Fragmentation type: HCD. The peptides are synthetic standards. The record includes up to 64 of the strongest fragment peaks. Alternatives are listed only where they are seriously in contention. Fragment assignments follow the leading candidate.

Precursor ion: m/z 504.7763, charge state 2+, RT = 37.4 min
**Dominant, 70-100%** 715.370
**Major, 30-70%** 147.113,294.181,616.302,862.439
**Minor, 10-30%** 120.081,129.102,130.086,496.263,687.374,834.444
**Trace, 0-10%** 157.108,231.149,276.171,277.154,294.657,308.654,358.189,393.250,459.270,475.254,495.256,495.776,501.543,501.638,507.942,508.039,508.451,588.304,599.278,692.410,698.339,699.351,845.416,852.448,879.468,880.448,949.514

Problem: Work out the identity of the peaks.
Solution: [(147.11, "y1 +K"), (294.18, "y2 +F"), (393.25, "y3 +V"), (692.41, "y5 +WL"), (852.45, "y6 +C[Carbamidomethyl]"), (616.30, "b4"), (308.65, "b4²⁺"), (715.37, "b5 +V"), (358.19, "b5²⁺"), (862.44, "b6 +F"), (129.10, "y1-H2O"), (130.09, "y1-NH3"), (276.17, "y2-H2O"), (277.15, "y2-NH3"), (599.28, "b4-NH3"), (698.34, "b5-NH3"), (845.42, "b6-NH3"), (588.30, "a4"), (687.37, "a5"), (834.44, "a6"), (495.78, "p-H2O²⁺"), (496.26, "p-NH3²⁺"), (120.08, "Imm-F")]

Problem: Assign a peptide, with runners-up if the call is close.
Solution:
1) RC[Carbamidomethyl]WLVFK (confidence 99%)